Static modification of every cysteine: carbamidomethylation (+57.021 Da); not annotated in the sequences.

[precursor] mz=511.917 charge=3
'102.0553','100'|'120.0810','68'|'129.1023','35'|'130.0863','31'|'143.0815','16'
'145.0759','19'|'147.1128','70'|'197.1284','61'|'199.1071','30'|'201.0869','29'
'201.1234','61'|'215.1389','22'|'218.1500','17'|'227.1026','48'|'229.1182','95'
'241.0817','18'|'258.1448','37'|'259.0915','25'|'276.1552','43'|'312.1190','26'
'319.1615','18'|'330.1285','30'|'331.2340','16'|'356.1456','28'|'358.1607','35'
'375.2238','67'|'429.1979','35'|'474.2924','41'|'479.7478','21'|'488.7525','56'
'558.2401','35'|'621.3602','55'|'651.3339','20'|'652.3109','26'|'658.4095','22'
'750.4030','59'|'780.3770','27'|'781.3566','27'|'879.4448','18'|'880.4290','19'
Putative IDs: {"VEEAEPEEFVVEK": "99%"}
Modified residues: none
Molecular formula: C68H104N14O26
Calculated mass: 1532.7246 Da
Matched intensity: 79%
Protein match: Chromobox protein homolog 3 (CBX3, Q13185)
Organism: Homo sapiens
Measured neutral mass: 1532.729 Da
Fragment ions: 147.1128 is y1; 276.1552 is y2; 375.2238 is y3; 474.2924 is y4; 621.3602 is y5; 750.4030 is y6; 879.4448 is y7; 488.7525 is y8++; 229.1182 is b2; 358.1607 is b3; 429.1979 is b4; 558.2401 is b5; 129.1023 is y1-H2O; 130.0863 is y1-NH3; 258.1448 is y2-H2O; 479.7478 is y8-H2O++; 201.1234 is a2; 199.1071 is EP-CO internal; 201.0869 is EA internal; 227.1026 is EP internal; 241.0817 is EE-H2O internal; 259.0915 is EE internal; 312.1190 is EEA-H2O internal; 330.1285 is EEA internal; 356.1456 is EPE internal; 102.0553 is Imm-E; 120.0810 is Imm-F

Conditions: Sample source (organism): Homo sapiens. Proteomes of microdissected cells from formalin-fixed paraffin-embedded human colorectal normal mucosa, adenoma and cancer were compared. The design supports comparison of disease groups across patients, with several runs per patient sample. Proteins were cut into peptides with trypsin. Tandem mass spectra were obtained by HCD.